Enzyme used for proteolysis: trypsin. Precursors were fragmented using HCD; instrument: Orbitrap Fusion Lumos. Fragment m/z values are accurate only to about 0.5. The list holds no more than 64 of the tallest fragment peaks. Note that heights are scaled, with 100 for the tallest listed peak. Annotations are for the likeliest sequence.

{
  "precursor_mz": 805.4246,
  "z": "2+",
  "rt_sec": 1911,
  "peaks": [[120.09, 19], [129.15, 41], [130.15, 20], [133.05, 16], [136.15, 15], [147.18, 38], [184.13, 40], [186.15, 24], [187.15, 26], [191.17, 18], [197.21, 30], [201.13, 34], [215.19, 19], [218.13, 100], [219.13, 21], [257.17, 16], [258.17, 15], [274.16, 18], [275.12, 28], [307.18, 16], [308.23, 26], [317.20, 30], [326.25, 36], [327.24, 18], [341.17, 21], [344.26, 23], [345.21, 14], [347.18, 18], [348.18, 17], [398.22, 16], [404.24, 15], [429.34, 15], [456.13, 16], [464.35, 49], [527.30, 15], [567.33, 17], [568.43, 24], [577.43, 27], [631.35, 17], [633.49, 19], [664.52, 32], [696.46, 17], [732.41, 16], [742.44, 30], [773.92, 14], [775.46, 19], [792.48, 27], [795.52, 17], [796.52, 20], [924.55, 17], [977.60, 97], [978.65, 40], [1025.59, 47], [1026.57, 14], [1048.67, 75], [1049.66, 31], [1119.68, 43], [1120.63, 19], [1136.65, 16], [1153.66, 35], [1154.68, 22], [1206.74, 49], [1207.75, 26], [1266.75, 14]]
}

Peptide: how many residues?
Number of residues: 13.

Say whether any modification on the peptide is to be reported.
No modification to report.

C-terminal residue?
K, lysine.

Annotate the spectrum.
129.15  y1-H2O
136.15  immonium Y
147.18  y1
187.15  a2
197.21  b2-H2O
215.19  b2
326.25  b3-H2O
344.26  b3
398.22  y6++
429.34  a4
567.33  y4 or b5-H2O
568.43  b5-NH3
577.43  y9++
696.46  y5
795.52  y6
796.52  precursor-H2O++
924.55  y7
1025.59  y8
1136.65  y9-NH3
1153.66  y9
1154.68  y9 iso1
1266.75  y10

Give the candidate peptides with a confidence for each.
#1 ITEIQTEVETYRK	99%

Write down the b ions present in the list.
b2 and b3.

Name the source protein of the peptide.
Uncharacterized protein (A0A913WWD4), residues 2703 to 2715.

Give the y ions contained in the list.
y1, y5, y6, y7, y8, y9 and y10.